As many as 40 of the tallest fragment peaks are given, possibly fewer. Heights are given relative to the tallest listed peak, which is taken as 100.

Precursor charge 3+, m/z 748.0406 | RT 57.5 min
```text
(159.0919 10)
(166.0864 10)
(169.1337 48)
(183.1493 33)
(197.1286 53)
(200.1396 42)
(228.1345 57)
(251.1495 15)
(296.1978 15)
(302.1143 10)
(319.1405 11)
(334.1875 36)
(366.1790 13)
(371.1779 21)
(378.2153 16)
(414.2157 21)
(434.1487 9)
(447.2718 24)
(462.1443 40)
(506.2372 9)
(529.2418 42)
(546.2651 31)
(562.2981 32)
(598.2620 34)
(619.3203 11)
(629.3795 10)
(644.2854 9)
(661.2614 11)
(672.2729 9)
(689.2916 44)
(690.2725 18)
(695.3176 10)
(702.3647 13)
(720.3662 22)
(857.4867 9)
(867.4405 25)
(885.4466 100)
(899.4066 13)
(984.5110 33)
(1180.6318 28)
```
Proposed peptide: [Carbamidomethyl]-VAWDC[Carbamidomethyl]PIYPVVPVHLDGTF - tentative
Measured neutral mass: 2241.100 Da
Annotated peaks:
mz,ion
159.0919,imm W
166.0864,y1
200.1396,a2
228.1345,b2
296.1978,internal PVV
334.1875,internal PVH
366.1790,internal HLD
371.1779,internal C[Carbamidomethyl]PI
414.2157,b3
447.2718,internal PVHL
462.1443,internal WDC[Carbamidomethyl]
529.2418,b4
562.2981,internal PVHLD
619.3203,internal PVHLDG
629.3795,internal PVVPVH
867.4405,y8-H2O
885.4466,y8
899.4066,b7
984.5110,y9
1180.6318,y11

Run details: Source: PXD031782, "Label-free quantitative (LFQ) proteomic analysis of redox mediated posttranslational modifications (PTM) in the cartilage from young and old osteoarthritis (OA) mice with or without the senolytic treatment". Sample from Mus musculus. Recorded for this sample: strain: C57BL/6; material: knee joint cartilage; health: osteoarthritis (anterior cruciate ligament transection). Digestion of the proteins employed trypsin. The mass spectrometer was Q Exactive HF.